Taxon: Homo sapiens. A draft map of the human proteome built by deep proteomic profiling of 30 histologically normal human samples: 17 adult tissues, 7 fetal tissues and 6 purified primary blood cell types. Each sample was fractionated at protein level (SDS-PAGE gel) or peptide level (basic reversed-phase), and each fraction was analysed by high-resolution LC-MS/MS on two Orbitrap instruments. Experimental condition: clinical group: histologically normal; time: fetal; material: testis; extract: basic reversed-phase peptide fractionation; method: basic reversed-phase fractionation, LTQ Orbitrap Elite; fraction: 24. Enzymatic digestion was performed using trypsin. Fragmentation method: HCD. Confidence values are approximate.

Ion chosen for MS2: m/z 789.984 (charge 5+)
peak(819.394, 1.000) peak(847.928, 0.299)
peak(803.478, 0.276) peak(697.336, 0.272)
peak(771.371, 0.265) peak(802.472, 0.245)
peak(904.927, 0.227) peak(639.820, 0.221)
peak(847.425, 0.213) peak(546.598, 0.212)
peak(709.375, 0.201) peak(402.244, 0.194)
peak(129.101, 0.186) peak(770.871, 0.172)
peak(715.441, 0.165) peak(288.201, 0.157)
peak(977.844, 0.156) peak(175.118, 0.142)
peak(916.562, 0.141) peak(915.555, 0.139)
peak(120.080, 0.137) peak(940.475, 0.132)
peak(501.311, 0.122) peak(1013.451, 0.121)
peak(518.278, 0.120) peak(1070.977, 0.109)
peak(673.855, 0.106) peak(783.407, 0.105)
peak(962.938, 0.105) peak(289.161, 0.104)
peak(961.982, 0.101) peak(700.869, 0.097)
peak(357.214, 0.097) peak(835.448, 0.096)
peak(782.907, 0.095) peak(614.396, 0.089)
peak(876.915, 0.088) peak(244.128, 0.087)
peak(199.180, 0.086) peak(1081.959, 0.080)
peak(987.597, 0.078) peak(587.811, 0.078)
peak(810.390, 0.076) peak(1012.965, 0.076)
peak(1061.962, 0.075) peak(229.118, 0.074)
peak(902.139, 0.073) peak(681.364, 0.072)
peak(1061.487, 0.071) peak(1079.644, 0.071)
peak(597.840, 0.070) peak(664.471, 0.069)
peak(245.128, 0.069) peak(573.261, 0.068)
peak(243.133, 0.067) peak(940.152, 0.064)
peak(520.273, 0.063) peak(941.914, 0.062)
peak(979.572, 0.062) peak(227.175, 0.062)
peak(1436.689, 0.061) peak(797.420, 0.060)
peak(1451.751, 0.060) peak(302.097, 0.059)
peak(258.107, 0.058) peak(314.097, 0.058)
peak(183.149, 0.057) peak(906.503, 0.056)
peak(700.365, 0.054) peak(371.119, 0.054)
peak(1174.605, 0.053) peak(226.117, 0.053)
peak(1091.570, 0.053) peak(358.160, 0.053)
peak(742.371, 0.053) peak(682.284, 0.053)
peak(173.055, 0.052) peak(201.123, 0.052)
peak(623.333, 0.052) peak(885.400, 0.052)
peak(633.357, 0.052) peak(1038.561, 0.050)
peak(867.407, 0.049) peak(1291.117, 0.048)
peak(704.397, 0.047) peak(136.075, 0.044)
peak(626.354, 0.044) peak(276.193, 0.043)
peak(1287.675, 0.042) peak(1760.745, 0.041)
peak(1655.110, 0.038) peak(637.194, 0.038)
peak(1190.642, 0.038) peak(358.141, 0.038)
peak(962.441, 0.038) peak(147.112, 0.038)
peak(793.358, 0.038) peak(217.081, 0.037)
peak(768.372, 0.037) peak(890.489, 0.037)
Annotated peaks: y1 = 175.12, y2 = 288.20, y8 2+ = 518.28, y10 2+ = 639.82, y11 2+ = 697.34, y12 2+ = 770.87, y13 2+ = 819.39, y13 3+ = 546.60, y15 2+ = 904.93, y16 2+ = 962.44, y17 2+ = 1012.97, b2 = 244.13, b3 = 357.21, b4 = 520.27, b5 = 633.36, b6 = 704.40, b8 = 890.49, b10 2+ = 587.81, b11 2+ = 623.33, b12 2+ = 673.86, b13 2+ = 709.38, b14 2+ = 782.91, b15 2+ = 847.43, y13-H2O 2+ = 810.39, y18-NH3 2+ = 1061.96, b2-H2O = 226.12, b13-H2O 2+ = 700.37, int DG = 173.06, int DL-CO = 201.12, int DT = 217.08, int DL = 229.12, int EL = 243.13, int PF = 245.13, int ELD = 358.16, imm(F) = 120.08, imm(Y) = 136.08, y12 2+ M+1 = 771.37, b14 2+ M+1 = 783.41, b15 2+ M+1 = 847.93
Sequences that fit: {"KDLYLASVFHATAFELDTDGNPFDQDIYGREELR": 0.99}
Modified residues: none | Elemental formula: C177H261N45O58 | Calculated mass: 3944.8857 Da